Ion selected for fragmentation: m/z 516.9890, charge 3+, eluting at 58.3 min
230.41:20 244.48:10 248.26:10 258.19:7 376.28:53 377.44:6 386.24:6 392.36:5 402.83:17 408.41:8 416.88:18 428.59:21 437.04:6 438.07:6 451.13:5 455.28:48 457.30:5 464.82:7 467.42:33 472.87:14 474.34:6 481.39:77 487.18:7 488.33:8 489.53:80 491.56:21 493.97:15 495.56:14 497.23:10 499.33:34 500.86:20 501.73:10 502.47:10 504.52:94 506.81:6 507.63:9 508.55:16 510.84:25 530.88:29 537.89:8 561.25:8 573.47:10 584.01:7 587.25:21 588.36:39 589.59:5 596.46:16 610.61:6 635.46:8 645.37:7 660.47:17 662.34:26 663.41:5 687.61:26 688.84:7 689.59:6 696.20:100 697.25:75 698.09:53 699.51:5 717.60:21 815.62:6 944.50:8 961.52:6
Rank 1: (+229.16)-REFK(+42.01)EVLK(+229.16)
Confidence in the match: 99%
PTMs: a TMT 6/10/11-plex tag on the N-terminus, acetylation on K4 and a TMT 6/10/11-plex tag on K8
Elemental formula: C66[13C]8H123N15[15N]2O18
Monoisotopic mass: 1547.9441 Da
Error: +0.7 ppm
Bonds covered: 7 of 7
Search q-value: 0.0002
Source protein: Ubiquitin-conjugating enzyme E2 K (UBE2K, P61086)
Residues: 11-18
Taxon: Homo sapiens
Observed mass: 1547.945 Da
Fragment annotation: b(2)++ 258.19; y(1)+ 376.28; y(1)+ iso1 377.44; b(1)+ 386.24; b(4)++ 416.88; b(5)++ 481.39; y(2)+ 489.53; b(2)-H2O+ 497.23; b(6)++ 530.88; y(7)-H2O++ 573.47; b(7)++ 587.25; y(3)+ 588.36; b(3)-NH3+ 645.37; b(3)+ 662.34; b(3)+ iso1 663.41; y(4)-H2O+ 699.51; y(4)+ 717.60; b(5)-NH3+ 944.50; b(5)+ 961.52

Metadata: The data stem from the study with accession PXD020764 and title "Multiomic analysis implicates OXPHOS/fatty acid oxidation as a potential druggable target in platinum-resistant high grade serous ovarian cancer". Species: Homo sapiens. Cell lysates digested, acetyl-lysine peptides enriched with an antibody, TMT-10plex labelled with a pooled bridge channel, analysed by LC-MS/MS on an Orbitrap Fusion. The proteins underwent trypsin digestion. Fragmentation was carried out by CID, with Orbitrap Fusion as the instrument. MS2 resolution: low (0.5 m/z tolerance).